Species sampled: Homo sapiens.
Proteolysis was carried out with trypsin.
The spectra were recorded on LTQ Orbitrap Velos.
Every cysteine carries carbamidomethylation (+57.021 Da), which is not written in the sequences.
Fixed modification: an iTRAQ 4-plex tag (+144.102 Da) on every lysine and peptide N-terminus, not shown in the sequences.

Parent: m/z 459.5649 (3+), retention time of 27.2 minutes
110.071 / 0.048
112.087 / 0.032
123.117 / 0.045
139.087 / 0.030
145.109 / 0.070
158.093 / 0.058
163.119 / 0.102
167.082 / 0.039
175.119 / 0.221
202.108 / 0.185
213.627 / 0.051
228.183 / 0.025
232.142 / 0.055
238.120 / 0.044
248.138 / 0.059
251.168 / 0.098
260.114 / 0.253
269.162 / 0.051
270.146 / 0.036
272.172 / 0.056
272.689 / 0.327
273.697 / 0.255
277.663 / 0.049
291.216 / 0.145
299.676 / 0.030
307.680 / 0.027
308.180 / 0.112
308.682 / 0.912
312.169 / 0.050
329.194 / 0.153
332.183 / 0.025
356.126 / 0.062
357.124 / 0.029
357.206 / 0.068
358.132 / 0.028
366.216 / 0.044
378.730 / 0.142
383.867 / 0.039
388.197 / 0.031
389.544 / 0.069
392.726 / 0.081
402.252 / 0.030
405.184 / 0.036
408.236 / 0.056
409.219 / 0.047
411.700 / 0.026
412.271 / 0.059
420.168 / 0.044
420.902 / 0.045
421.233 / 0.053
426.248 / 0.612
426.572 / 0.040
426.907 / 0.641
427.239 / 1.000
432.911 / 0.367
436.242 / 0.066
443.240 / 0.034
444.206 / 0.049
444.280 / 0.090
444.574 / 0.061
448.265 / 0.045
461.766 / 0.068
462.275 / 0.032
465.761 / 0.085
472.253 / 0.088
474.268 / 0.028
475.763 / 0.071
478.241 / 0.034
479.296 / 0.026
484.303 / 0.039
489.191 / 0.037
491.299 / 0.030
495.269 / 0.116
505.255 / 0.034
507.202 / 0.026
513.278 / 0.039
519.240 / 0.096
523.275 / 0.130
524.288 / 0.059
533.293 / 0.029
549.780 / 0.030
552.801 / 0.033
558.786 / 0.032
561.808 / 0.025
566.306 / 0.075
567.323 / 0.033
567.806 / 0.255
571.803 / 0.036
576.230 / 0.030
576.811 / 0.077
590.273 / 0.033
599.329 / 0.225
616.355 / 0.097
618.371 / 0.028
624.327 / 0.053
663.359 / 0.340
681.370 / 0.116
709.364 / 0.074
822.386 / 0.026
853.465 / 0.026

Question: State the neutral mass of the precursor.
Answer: Result 1375.673 Da; calc: (m/z − 1.00728) × 3.

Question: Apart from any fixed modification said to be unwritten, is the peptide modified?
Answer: Yes, as follows: phosphorylation on S7.

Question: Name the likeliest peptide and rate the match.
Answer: SLRDPAS[Phospho]PPGR (0.99)

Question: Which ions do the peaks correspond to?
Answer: 112.09 [immonium R-NH3] | 145.11 [tag ion] | 158.09 [y1-NH3] | 175.12 [y1] | 213.63 [y4^2] | 232.14 [b1] | 248.14 [y5-H3PO4^2] | 251.17 [b3^2] | 299.68 [b4-H2O^2] | 308.68 [b4^2] | 312.17 [y3-NH3] | 329.19 [y3] | 332.18 [y7-H3PO4^2] | 357.21 [b5^2] | 392.73 [b6^2] | 408.24 [y4-H2O] | 409.22 [y4-NH3] | 426.25 [y4] | 426.91 [p-H3PO4^3] | 427.24 [b7-H3PO4^2] | 475.76 [b8-H3PO4^2] | 484.30 [b3-NH3] | 495.27 [y5-H3PO4] | 524.29 [b9-H3PO4^2] | 552.80 [b10-H3PO4^2] | 566.31 [y6-H3PO4] | 599.33 [b4-NH3] | 616.36 [b4] | 663.36 [y7-H3PO4] | 853.47 [b7-H3PO4]

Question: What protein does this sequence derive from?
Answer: DENN domain-containing protein 4B (DENND4B, O75064), residues 947 to 957.

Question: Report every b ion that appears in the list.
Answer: b1, b3, b4, b5 and b6.